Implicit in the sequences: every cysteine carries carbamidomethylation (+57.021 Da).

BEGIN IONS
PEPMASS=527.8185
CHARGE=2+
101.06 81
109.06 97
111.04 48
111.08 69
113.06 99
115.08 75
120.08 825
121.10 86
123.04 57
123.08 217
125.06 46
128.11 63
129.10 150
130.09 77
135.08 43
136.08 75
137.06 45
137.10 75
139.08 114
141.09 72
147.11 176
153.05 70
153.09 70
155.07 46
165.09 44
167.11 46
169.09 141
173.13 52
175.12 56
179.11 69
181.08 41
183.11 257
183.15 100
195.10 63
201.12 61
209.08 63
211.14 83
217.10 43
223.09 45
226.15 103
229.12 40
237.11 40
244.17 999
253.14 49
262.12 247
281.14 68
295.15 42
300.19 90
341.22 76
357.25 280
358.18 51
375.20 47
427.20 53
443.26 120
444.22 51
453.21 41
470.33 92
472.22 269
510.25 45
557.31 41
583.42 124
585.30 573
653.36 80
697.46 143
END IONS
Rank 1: (pyro)-QVFNLIIPK
Estimated probability: 0.99
Theoretical neutral mass: 1053.6223 Da
Error: +0.2 ppm
Intensity explained: 62%
Cleavages seen: 6 of 8
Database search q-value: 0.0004
Order not shown by the fragments: Q1-F3
Assigned peaks: 244.17 -> y2; 120.08 -> Imm-F; 585.30 -> b5; 357.25 -> y3; 472.22 -> b4; 183.11 -> a2; 262.12 -> int. FN; 147.11 -> y1; 129.10 -> y1-H2O; 697.46 -> y6; 583.42 -> y5; 226.15 -> y2-H2O; 183.15 -> int. IP-CO; 470.33 -> y4; 211.14 -> int. IP; 130.09 -> y1-NH3; 341.22 -> int. NLI; 444.22 -> a4; 358.18 -> b3; 375.20 -> int. FNL; 557.31 -> a5

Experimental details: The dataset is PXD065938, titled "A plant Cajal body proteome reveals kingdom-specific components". The specimen is from Nicotiana benthamiana. Conditions of this sample: material: leaf nuclear fractions and isolated Cajal bodies; extract: fluorescence-activated sorted nuclei and particles, crosslink reversed; method: label-free, Orbitrap Exploris 480, top20 HCD; pooled peak list. The protease used was trypsin. The software merged each recognised isotope cluster into one peak at charge 1.